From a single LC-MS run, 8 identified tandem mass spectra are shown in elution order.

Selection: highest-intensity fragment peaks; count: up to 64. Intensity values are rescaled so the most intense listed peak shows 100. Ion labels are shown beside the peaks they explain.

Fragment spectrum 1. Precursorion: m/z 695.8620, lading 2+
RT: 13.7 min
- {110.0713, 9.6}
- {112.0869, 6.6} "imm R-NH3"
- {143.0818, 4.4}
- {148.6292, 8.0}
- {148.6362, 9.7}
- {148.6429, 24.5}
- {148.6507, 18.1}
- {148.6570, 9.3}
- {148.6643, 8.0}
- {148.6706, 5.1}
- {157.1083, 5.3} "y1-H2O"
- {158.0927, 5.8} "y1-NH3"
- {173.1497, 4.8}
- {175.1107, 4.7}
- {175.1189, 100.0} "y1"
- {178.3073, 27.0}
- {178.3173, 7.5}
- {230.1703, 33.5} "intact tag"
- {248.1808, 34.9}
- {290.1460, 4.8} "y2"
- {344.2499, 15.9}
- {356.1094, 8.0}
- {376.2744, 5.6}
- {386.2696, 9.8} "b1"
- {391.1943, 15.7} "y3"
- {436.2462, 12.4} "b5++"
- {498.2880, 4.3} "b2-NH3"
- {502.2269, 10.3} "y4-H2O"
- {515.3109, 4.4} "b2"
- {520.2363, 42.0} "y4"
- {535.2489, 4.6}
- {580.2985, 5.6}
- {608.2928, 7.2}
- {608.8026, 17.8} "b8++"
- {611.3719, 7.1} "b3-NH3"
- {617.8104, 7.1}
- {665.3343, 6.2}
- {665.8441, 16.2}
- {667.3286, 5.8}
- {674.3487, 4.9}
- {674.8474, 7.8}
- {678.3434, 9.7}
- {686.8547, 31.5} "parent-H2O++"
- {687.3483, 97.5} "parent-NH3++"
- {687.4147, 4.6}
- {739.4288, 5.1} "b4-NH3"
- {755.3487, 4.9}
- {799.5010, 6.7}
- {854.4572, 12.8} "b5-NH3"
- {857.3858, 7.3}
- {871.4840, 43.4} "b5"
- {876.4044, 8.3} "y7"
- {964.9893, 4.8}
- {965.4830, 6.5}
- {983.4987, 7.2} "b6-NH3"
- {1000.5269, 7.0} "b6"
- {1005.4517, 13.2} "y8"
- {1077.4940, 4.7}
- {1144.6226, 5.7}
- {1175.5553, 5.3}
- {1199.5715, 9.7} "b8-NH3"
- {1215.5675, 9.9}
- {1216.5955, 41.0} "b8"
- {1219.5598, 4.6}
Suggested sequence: [+229.1629]-REIQDETDR (99%)
Backbone bonds with an ion: 6 of 8

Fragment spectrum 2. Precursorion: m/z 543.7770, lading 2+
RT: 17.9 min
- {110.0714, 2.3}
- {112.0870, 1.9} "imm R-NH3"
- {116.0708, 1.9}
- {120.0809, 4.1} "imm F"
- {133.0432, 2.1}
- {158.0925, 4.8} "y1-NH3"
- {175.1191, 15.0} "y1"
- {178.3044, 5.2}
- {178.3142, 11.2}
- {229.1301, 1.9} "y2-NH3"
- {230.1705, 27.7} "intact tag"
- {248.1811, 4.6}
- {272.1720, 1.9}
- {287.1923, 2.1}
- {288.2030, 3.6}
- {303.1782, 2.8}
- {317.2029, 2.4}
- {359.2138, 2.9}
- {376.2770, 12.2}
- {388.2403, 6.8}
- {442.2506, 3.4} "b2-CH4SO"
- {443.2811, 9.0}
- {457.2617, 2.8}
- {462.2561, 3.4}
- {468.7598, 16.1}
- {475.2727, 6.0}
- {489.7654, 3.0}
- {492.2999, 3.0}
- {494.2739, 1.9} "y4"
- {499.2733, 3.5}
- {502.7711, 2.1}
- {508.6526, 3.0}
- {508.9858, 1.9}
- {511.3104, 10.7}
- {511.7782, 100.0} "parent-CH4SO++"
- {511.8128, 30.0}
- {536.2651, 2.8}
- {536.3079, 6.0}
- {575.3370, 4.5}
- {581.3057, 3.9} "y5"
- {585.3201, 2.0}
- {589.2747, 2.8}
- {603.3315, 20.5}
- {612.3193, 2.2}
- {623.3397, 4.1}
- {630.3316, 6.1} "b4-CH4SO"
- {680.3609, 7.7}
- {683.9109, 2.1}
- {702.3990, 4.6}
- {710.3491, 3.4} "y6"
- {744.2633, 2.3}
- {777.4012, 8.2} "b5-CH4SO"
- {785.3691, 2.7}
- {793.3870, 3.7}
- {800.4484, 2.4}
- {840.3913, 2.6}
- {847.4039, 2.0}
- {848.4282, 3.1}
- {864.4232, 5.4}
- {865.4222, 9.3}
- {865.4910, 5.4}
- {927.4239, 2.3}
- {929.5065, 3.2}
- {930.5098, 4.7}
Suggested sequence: [+229.1629]-M[+15.9949]ESTFAR (90%)
Backbone bonds with an ion: 4 of 6

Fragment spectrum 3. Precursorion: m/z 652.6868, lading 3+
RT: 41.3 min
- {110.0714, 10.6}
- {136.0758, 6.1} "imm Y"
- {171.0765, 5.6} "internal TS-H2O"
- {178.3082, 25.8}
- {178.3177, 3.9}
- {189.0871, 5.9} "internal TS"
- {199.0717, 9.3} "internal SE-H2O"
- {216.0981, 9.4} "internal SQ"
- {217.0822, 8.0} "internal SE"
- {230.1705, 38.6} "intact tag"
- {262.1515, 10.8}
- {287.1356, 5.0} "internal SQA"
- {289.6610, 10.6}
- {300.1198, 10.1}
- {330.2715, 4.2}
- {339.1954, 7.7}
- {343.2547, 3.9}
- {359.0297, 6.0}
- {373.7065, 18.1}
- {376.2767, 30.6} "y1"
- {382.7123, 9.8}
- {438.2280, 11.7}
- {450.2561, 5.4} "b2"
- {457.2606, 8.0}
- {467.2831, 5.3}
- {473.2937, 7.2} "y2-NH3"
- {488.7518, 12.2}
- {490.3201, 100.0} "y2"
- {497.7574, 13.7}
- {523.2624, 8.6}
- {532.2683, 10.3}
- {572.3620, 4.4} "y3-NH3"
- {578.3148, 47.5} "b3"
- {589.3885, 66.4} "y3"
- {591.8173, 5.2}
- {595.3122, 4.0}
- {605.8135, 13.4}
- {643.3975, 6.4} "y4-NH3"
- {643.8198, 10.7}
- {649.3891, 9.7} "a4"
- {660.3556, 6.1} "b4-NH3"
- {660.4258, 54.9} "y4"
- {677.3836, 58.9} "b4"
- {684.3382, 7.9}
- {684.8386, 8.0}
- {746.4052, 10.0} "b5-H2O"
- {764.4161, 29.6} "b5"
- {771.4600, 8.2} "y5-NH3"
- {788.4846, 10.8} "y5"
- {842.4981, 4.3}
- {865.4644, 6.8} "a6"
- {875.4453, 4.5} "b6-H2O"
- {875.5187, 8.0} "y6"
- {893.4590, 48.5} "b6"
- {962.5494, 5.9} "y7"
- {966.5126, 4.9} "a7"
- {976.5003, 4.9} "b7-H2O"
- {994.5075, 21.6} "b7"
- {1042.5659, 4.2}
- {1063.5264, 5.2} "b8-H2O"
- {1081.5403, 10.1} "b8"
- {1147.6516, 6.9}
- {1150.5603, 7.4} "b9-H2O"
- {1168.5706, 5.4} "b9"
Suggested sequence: [+229.1629]-GYQVSETSSQAVNK[+229.1629] (99%)
Backbone bonds with an ion: 12 of 13

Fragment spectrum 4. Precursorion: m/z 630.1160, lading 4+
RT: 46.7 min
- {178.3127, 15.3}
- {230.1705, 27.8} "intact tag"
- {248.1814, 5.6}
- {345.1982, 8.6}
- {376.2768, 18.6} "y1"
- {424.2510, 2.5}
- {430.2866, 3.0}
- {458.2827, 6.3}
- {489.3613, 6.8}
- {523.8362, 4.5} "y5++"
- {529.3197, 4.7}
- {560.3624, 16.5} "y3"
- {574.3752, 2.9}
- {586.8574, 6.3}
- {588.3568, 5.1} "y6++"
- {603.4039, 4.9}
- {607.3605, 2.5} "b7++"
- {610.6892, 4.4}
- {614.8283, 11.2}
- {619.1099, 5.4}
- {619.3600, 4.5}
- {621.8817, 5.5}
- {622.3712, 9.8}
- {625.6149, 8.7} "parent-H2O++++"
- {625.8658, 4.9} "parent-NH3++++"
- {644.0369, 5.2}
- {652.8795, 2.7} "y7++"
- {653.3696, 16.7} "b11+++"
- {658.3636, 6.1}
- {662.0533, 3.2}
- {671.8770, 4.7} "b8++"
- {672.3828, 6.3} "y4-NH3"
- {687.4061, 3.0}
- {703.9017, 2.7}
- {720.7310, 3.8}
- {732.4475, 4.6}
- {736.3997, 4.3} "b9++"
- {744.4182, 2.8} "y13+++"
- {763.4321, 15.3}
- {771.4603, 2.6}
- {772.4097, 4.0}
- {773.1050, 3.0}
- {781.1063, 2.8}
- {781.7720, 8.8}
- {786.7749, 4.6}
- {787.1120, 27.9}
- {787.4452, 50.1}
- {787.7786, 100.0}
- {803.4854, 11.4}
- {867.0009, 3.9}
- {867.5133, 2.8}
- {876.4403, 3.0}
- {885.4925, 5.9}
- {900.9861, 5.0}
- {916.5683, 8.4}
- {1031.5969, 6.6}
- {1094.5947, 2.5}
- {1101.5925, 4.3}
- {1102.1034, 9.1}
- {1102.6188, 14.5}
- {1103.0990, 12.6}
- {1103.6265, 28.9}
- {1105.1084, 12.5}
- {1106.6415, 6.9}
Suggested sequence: [+229.1629]-GTFYGK[+229.1629]TEEK[+229.1629]EPSK[+229.1629] (90%)
Backbone bonds with an ion: 6 of 13

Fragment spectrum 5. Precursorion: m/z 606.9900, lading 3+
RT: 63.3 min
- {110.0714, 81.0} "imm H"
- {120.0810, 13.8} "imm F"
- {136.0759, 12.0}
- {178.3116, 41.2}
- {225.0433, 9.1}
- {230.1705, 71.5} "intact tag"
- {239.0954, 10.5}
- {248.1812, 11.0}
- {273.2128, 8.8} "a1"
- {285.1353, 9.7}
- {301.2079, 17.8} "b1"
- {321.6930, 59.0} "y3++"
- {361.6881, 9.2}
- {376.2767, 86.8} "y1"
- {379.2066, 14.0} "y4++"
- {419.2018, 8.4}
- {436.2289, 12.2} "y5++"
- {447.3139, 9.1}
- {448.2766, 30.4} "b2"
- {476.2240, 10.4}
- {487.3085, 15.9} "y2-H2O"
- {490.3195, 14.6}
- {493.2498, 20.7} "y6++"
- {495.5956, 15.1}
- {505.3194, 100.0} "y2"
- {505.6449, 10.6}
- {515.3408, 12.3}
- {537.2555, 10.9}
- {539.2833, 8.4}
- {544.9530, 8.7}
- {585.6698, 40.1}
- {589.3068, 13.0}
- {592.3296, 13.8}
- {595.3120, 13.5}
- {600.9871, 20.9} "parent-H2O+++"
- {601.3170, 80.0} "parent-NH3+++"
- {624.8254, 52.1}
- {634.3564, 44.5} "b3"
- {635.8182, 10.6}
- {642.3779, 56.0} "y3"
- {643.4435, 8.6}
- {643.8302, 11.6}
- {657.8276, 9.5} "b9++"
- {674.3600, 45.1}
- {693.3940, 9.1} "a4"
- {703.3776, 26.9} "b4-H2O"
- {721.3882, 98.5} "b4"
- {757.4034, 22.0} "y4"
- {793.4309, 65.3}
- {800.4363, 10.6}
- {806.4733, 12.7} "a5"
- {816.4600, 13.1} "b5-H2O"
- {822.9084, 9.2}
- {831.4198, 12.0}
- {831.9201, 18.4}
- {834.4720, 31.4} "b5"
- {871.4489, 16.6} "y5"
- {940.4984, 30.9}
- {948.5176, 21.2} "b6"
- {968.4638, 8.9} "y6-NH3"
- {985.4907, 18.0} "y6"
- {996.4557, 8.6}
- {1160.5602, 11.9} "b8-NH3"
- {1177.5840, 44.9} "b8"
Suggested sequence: [+229.1629]-AFWSINNDHEK[+229.1629] (99%)
Backbone bonds with an ion: 10 of 10

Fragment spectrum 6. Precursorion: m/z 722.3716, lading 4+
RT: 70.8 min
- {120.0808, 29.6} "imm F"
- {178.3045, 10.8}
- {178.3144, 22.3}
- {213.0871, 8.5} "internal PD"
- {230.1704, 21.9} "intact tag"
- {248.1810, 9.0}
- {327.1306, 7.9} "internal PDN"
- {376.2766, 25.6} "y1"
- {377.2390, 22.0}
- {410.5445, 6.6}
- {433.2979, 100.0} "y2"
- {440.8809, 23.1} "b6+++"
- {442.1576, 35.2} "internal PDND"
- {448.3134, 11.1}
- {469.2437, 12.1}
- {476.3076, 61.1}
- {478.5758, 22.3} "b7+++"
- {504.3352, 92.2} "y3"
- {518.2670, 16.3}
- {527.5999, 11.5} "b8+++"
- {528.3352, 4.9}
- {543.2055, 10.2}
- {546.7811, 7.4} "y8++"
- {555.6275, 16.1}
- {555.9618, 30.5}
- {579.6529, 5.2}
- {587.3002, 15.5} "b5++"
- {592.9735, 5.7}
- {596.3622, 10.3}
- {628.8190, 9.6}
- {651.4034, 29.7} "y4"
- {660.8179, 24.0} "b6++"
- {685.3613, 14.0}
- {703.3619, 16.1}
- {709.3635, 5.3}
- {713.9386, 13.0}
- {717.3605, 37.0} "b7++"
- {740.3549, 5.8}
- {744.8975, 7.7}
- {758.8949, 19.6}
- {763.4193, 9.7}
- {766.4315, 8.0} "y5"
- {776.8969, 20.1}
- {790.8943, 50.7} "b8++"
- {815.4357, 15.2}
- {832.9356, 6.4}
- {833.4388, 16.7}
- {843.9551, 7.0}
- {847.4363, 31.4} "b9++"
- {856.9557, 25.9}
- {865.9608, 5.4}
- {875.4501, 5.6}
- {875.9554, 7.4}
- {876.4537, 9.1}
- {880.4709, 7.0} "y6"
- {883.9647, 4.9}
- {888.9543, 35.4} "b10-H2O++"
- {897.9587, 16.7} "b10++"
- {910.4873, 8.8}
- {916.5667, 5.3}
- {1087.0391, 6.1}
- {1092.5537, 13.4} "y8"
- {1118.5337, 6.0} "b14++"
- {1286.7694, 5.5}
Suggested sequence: [+229.1629]-K[+229.1629]EC[+57.0215]HC[+57.0215]M[+15.9949]LFLTPDNDFAGK[+229.1629] (99%)
Backbone bonds with an ion: 12 of 17

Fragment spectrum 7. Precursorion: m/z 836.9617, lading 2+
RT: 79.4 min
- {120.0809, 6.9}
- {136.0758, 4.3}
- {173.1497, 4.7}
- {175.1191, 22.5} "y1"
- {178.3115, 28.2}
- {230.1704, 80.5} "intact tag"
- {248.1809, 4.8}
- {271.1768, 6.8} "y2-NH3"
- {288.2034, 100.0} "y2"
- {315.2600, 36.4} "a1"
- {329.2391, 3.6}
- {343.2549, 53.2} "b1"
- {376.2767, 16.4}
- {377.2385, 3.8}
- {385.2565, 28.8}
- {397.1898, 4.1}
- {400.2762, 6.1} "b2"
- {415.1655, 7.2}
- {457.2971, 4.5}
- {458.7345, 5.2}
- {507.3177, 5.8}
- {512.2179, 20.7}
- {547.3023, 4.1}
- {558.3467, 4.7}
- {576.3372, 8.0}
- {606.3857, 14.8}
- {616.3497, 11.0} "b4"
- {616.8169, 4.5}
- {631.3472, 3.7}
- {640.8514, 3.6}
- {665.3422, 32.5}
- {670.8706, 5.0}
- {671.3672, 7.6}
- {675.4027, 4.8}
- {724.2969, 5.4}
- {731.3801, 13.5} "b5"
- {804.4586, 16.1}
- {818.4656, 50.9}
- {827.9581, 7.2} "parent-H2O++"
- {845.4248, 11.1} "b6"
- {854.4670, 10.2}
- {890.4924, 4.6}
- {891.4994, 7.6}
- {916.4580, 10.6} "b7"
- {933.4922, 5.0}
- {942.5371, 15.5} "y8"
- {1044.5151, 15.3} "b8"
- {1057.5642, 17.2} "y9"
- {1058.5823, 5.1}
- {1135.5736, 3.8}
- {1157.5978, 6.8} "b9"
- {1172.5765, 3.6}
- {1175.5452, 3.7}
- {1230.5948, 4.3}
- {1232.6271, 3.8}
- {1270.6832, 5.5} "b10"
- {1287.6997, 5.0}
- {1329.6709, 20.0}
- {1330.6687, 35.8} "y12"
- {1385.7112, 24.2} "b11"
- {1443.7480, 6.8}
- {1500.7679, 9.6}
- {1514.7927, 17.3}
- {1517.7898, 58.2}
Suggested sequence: [+229.1629]-LGTDDNAQLLDIR (99%)
Backbone bonds with an ion: 11 of 12
Likely co-fragmented peptide: [+229.1629]-FAQVTNPAIDPLR [z=2] - y3 (385.2565); b3 (576.3372); b4 (675.4027); b6 (890.4924); b8 (1058.5823)

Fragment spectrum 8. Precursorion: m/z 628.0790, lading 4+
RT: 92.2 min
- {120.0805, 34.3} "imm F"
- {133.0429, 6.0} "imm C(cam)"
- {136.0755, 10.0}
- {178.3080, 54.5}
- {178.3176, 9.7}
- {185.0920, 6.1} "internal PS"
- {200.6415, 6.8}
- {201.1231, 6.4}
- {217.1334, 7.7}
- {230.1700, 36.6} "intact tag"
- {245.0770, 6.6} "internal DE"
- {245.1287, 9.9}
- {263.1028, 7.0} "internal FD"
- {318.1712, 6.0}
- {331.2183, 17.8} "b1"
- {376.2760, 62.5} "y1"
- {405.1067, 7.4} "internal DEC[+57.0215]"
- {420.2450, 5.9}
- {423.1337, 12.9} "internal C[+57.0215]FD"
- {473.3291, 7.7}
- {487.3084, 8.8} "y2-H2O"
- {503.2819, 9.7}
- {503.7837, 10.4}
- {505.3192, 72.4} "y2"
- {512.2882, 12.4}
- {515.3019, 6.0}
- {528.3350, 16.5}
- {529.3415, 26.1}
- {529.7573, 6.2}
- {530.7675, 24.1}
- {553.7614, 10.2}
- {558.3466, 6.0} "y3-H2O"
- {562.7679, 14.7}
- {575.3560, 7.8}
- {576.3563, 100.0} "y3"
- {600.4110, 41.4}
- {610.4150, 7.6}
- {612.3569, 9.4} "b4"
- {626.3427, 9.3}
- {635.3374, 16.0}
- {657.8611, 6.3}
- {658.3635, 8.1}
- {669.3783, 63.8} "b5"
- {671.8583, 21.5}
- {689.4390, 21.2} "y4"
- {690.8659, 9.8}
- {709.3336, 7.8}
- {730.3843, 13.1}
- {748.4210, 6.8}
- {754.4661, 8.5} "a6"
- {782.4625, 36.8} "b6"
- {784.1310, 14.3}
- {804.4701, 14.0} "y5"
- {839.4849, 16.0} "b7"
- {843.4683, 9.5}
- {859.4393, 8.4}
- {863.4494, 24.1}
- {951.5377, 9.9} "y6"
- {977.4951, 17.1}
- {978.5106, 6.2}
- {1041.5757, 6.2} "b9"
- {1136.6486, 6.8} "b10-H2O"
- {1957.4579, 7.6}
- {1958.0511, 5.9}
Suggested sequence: [+229.1629]-TPPSGIGTTLDEC[+57.0215]FDIAEK[+229.1629] (99%)
Backbone bonds with an ion: 12 of 18

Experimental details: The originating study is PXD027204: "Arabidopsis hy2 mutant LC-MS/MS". This one is from Arabidopsis thaliana. Experimental condition: strain: Col-4; material: seedlings; genotype: wild type; medium: half-strength Murashige and Skoog, 1% sucrose, agar; fraction: 5. Enzyme: trypsin. Spectra were acquired by HCD fragmentation; the instrument was Orbitrap Fusion Lumos.